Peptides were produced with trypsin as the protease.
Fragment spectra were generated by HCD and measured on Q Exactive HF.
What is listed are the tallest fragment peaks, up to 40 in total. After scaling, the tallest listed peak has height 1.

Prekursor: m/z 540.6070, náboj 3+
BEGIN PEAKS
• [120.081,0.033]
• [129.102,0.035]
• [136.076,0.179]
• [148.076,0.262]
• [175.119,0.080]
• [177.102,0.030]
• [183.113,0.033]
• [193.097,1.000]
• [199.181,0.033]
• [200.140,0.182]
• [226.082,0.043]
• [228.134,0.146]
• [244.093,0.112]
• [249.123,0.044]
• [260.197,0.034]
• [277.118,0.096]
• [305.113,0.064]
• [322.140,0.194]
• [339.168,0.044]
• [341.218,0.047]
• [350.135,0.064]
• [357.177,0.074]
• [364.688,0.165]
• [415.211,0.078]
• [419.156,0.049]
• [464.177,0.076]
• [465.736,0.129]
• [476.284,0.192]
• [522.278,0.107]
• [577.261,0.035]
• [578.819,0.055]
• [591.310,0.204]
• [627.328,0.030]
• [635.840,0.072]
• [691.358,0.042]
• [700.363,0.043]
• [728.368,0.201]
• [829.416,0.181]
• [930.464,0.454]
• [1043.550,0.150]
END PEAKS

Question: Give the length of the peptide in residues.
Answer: Peptide length = 13 residues.

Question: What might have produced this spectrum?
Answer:
1) [+57.0215]-YENLITTHDSTIR | probable

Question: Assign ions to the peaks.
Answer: 136.076 = immonium Y, 175.119 = y1+, 193.097 = a1+, 200.140 = internal NL-CO, 226.082 = internal EN-H2O, 228.134 = internal NL, 244.093 = internal EN, 322.140 = a2+, 339.168 = internal ENL-H2O, 341.218 = internal NLI, 350.135 = b2+, 357.177 = internal ENL, 364.688 = y6++, 415.211 = y7++, 464.177 = b3+, 465.736 = y8++, 476.284 = y4+, 522.278 = y9++, 577.261 = b4+, 578.819 = y10++, 591.310 = y5+, 627.328 = y11-NH3++, 635.840 = y11++, 691.358 = y12-H2O++, 700.363 = y12++, 728.368 = y6+, 829.416 = y7+, 930.464 = y8+, 1043.550 = y9+

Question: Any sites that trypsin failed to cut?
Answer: No, none.

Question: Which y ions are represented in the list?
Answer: y1, y4, y5, y6, y7, y8, y9, y10, y11 and y12.

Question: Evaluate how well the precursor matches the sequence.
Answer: Computed m/z 540.6056, giving +2.5 ppm error.

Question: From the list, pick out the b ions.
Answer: b2, b3 and b4.